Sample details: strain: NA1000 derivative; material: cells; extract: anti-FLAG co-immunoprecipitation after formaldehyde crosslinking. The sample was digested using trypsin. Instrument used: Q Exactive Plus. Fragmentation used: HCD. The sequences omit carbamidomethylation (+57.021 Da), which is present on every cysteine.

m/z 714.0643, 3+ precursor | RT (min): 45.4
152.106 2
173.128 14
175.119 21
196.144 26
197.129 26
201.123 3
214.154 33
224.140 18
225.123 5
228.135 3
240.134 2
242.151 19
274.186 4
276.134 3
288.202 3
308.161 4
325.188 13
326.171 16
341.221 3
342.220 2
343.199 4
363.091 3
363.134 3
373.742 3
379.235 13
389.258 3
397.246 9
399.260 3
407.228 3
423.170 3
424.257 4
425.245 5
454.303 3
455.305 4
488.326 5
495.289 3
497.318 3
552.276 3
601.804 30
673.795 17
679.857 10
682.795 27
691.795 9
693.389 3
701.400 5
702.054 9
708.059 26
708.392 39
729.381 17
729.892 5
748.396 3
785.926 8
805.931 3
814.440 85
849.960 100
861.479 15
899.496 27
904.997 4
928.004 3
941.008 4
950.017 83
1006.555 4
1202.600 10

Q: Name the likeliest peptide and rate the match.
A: QLTVAGIVRPEDISSANTIR
Probability correct: 99%
Alternative assignments: none in contention

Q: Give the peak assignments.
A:
  175.119 y_1
  288.202 y_2
  748.396 y_7
  861.479 y_8
  1202.600 y_11
  601.804 y_11 2+
  679.857 y_12 2+
  729.381 y_13 2+
  785.926 y_14 2+
  814.440 y_15 2+
  849.960 y_16 2+
  899.496 y_17 2+
  950.017 y_18 2+
  1006.555 y_19 2+
  242.151 b_2
  343.199 b_3
  805.931 y_15-NH3 2+
  941.008 y_18-H2O 2+
  224.140 b_2-H2O
  225.123 b_2-NH3
  325.188 b_3-H2O
  326.171 b_3-NH3
  424.257 b_4-H2O
  425.245 b_4-NH3
  495.289 b_5-H2O
  214.154 a_2
  708.059 parent-H2O 3+
  708.392 parent-NH3 3+
  173.128 internal-TV-CO
  201.123 internal-TV
  228.135 internal-VAG
  341.221 internal-VAGI

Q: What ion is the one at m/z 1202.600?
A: m/z 1202.600 represents y_11, namely the last 11 residues (PEDISSANTIR), charge 1+.